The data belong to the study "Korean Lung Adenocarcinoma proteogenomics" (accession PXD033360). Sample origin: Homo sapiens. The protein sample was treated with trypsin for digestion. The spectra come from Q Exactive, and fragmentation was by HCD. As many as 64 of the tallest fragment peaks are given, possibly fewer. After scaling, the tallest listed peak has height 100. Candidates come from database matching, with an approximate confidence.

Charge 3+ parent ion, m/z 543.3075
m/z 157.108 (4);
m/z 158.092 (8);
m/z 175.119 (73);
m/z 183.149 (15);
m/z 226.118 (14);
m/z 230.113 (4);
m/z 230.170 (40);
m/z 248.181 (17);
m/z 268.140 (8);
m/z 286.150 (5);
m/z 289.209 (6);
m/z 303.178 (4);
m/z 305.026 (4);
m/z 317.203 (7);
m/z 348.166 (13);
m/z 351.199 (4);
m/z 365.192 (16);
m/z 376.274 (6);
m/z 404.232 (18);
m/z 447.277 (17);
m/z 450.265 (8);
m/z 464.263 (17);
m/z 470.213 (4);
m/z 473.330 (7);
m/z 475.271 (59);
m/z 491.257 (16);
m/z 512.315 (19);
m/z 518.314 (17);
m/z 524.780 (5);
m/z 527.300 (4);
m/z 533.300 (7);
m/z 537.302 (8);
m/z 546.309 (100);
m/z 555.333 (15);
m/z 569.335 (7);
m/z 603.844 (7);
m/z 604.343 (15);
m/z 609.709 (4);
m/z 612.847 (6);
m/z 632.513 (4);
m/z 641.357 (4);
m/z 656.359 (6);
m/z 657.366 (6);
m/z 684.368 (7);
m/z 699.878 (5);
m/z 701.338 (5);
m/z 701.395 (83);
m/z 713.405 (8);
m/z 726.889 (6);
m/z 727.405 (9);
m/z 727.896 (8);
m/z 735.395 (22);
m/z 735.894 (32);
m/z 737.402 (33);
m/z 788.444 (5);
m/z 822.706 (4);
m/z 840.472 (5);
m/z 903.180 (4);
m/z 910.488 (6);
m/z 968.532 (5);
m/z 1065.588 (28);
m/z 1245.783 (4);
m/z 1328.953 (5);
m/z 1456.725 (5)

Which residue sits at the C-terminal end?
It is arginine (R).

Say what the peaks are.
175.119 (y1); 303.178 (y2); 491.257 (y4); 604.343 (y5); 701.395 (y6); 351.199 (y6++); 656.359 (y12++); 317.203 (b1); 404.232 (b2); 475.271 (b3); 546.309 (b4); 464.263 (b7++); 569.335 (b9++); 612.847 (b10++); 727.405 (b12++); 157.108 (y1-H2O); 158.092 (y1-NH3); 286.150 (y2-NH3); 684.368 (y6-NH3); 840.472 (y7-NH3); 968.532 (y8-NH3); 1065.588 (y9-NH3); 533.300 (y9-NH3++); 910.488 (b7-NH3); 603.844 (b10-H2O++); 289.209 (a1); 447.277 (a3); 518.314 (a4); 537.302 (p-H2O+++); 226.118 (PQ internal); 230.113 (TQ internal); 230.170 (cleaved tag)

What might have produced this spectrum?
1. [+229.1629]-SSAAPQRPISTQR [0.99]

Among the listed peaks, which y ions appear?
y1, y2, y4, y5, y6 and y12.

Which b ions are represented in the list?
b1, b2, b3, b4, b7, b9, b10 and b12.